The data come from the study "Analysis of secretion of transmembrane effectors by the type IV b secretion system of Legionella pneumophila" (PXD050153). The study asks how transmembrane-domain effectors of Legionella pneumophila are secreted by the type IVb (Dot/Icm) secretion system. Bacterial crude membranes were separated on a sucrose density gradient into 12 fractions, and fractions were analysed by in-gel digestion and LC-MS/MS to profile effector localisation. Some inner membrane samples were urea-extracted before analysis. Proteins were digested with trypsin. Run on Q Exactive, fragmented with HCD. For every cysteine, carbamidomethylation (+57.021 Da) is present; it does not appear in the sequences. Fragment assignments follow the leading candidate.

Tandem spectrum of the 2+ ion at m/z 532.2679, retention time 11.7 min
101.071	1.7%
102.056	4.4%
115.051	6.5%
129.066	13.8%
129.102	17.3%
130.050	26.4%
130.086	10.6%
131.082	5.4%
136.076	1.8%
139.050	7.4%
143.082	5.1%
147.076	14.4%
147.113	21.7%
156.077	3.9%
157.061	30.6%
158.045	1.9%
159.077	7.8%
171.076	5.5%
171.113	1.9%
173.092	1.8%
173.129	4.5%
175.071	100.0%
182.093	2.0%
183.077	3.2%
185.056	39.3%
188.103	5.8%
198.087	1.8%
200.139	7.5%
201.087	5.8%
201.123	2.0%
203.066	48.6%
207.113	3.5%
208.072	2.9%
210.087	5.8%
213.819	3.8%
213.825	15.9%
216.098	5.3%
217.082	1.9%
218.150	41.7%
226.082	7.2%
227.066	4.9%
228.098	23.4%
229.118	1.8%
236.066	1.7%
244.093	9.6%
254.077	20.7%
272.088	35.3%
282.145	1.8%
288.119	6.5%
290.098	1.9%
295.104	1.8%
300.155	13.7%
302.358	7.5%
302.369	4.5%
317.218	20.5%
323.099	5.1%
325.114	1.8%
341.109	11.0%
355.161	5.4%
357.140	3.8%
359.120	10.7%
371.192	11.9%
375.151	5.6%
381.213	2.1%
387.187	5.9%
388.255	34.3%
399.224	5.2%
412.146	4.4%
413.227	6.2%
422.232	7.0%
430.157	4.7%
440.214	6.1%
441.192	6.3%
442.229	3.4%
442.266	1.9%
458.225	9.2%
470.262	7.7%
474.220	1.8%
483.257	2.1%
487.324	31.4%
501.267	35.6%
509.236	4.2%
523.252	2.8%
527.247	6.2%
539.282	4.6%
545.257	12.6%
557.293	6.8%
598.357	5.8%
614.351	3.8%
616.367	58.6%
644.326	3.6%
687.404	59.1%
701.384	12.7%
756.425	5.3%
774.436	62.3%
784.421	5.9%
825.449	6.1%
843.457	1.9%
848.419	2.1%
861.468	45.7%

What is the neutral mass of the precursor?
1062.521 Da, found by subtracting 1.00728 from the m/z and multiplying the difference by 2.

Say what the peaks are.
147.113,y1
218.150,y2
317.218,y3
388.255,y4
487.324,y5
616.367,y6
687.404,y7
774.436,y8
861.468,y9
203.066,b2
290.098,b3
129.102,y1-H2O
130.086,y1-NH3
200.139,y2-H2O
201.123,y2-NH3
598.357,y6-H2O
756.425,y8-H2O
843.457,y9-H2O
422.232,y9-H2O++
185.056,b2-H2O
272.088,b3-H2O
359.120,b4-H2O
430.157,b5-H2O
175.071,a2
131.082,SA-CO internal
159.077,SA internal
171.113,VA internal
173.092,AE-CO internal
183.077,AE-H2O internal
201.087,AE internal
229.118,EV internal
282.145,AEV-H2O internal
288.119,SAE internal
300.155,AEV internal
371.192,AEVA internal
375.151,SSAE internal
387.187,SAEV internal
399.224,EVAV internal
102.056,imm(E)

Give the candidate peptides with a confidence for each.
DSSSAEVAVAK, very strong, 99%

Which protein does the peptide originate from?
HlyD family secretion protein (lpg0658, Q5ZXS3), residues 136 to 146.

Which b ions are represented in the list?
b2 and b3.

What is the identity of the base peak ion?
The peak at m/z 175.071 is the ion a2, which here means the first 2 residues (DS), charge 1+, minus CO.

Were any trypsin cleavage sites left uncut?
No.